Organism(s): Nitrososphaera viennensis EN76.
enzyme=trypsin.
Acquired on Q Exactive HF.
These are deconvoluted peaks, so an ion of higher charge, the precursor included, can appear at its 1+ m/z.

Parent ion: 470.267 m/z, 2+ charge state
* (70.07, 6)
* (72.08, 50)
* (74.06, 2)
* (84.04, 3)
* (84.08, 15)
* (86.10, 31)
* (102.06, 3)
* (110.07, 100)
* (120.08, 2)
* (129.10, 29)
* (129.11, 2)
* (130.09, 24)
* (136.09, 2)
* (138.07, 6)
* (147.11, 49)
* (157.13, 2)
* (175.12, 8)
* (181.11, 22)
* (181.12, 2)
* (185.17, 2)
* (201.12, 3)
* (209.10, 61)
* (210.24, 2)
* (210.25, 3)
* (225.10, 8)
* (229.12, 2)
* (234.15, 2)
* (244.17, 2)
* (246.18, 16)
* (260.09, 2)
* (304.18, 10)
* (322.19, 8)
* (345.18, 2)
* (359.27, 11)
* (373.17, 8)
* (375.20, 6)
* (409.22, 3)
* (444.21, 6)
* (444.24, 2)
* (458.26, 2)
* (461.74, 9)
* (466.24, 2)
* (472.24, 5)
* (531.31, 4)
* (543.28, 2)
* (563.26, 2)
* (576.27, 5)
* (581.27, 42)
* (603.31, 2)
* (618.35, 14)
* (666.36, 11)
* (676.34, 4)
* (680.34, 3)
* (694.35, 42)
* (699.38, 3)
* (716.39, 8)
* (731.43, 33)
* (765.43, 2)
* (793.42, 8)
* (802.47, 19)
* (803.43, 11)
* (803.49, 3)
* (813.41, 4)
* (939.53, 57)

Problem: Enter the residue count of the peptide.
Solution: Number of residues: 9.

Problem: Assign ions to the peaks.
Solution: 147.11 (y1 +K), 246.18 (y2 +V), 359.27 (y3 +L), 531.31 (y5 +GD), 618.35 (y6 +S), 731.43 (y7 +I), 802.47 (y8 +A), 209.10 (b2 +HA), 322.19 (b3 +I), 409.22 (b4 +S), 466.24 (b5 +G), 581.27 (b6 +D), 694.35 (b7 +L), 793.42 (b8 +V), 129.10 (y1-H2O), 130.09 (y1-NH3), 304.18 (b3-H2O), 563.26 (b6-H2O), 676.34 (b7-H2O), 181.11 (a2), 666.36 (a7), 765.43 (a8), 939.53 (precursor), 201.12 (internal IS), 229.12 (internal DL), 260.09 (internal SGD), 373.17 (internal ISGD), 72.08 (imm V), 84.08 (imm K-NH3), 86.10 (imm L/I), 110.07 (imm H)

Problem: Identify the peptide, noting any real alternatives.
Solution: HAISGDLVK
Probability: 99%